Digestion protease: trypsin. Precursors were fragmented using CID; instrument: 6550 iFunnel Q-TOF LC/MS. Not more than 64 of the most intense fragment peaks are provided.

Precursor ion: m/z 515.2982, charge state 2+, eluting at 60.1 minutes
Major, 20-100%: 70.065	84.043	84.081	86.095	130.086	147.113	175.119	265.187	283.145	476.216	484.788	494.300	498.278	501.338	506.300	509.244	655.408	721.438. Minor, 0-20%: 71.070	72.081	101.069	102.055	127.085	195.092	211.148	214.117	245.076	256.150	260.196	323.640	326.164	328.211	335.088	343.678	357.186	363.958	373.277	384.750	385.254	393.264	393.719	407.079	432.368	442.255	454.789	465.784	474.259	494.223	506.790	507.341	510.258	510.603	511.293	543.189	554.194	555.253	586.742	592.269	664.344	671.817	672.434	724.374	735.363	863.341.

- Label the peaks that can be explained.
  y1 147.113
y2 260.196
y3 373.277
y4 501.338
y5 672.434
y6++ 393.264
b2 245.076
y1-NH3 130.086
y5-NH3 655.408
y5-NH3++ 328.211
y6-NH3++ 384.750
a1 102.055
parent-H2O++ 506.300
parent-NH3++ 506.790
imm. E-H2O 84.043
imm. K-NH3 84.081
imm. L/I 86.095
imm. Q 101.069

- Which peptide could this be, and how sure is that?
  EDIK(carb)QLLK
Estimated confidence: 0.90

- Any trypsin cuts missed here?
  No missed cleavages.

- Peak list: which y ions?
  y1, y2, y3, y4, y5 and y6.

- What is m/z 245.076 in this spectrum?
  m/z 245.076 corresponds to b2, i.e. the first 2 residues (ED), charge 1+.